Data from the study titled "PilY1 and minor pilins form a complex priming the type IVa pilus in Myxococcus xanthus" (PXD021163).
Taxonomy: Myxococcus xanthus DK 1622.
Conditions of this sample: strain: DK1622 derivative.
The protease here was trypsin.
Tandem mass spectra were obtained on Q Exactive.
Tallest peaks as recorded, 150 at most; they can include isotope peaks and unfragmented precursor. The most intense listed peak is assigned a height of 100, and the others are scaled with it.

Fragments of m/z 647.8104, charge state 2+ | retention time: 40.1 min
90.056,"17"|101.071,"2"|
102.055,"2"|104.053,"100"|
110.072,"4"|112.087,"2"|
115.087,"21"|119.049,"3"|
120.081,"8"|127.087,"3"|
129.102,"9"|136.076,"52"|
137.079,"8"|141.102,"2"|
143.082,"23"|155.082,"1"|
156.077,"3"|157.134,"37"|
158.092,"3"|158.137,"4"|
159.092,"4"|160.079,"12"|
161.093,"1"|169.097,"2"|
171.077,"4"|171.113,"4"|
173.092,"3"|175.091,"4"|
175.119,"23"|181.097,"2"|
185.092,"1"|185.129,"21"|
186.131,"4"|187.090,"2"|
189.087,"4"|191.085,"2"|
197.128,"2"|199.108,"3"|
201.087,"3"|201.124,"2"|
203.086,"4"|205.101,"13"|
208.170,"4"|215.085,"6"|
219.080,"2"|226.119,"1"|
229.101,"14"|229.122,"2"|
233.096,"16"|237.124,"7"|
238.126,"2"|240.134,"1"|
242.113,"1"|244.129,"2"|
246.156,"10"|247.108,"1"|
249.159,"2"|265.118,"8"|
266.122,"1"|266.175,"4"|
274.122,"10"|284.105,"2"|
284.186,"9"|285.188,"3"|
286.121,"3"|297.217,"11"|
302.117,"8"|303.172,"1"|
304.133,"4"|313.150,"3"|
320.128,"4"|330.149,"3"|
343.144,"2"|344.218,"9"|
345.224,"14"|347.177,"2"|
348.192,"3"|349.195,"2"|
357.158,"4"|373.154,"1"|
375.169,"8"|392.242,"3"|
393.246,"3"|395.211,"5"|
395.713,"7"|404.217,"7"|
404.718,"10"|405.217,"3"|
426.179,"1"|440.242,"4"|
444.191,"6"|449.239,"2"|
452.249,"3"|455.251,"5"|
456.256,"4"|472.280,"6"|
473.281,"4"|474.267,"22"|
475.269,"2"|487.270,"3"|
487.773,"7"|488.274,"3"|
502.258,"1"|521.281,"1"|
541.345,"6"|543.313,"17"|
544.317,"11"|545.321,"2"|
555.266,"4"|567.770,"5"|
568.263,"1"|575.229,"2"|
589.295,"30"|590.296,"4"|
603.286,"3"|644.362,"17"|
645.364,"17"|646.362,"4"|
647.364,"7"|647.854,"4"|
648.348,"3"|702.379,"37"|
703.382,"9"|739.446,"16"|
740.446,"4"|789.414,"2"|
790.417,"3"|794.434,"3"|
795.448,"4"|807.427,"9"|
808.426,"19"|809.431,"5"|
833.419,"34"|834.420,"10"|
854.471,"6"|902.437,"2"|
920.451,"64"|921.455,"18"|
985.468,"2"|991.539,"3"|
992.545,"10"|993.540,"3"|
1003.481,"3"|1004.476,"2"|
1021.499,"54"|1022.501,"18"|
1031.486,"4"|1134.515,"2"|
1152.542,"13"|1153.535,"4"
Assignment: AAMTSMLDEVAR - 0.99
Modifications: none; Chemical formula: C52H91N15O19S2; Calculated mass: 1293.6057 Da; Share of listed intensity explained: 52%; Bond coverage: 10 of 11; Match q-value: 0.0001; Source protein: Lipoprotein (MXAN_3835, Q1D5Q6); Organism: Myxococcus xanthus; Observed mass: 1293.606 Da
Explained peaks: 175.12 = y1, 246.16 = y2, 345.22 = y3, 474.27 = y4, 589.30 = y5, 702.38 = y6, 833.42 = y7, 920.45 = y8, 1021.50 = y9, 1152.54 = y10, 143.08 = b2, 274.12 = b3, 375.17 = b4, 158.09 = y1-NH3, 456.26 = y4-H2O, 902.44 = y8-H2O, 1003.48 = y9-H2O, 567.77 = y10-H2O^2+, 568.26 = y10-NH3^2+, 603.29 = y11-H2O^2+, 357.16 = b4-H2O, 444.19 = b5-H2O, 575.23 = b6-H2O, 115.09 = a2, 347.18 = a4, 161.09 = internal TS-CO, 171.08 = internal TS-H2O, 171.11 = internal VA, 175.09 = internal AM-CO, 189.09 = internal TS, 191.09 = internal SM-CO, 203.09 = internal AM, 205.10 = internal MT-CO, 215.09 = internal MT-H2O, 219.08 = internal SM, 233.10 = internal MT, 286.12 = internal AMT-H2O, 302.12 = internal MTS-H2O, 304.13 = internal AMT, 320.13 = internal MTS, 102.06 = immonium E, 104.05 = immonium M, 112.09 = immonium R-NH3, 475.27 = y4 M+1, 590.30 = y5 M+1, 703.38 = y6 M+1, 834.42 = y7 M+1, 921.46 = y8 M+1, 1004.48 = y9-H2O M+1, 1022.50 = y9 M+1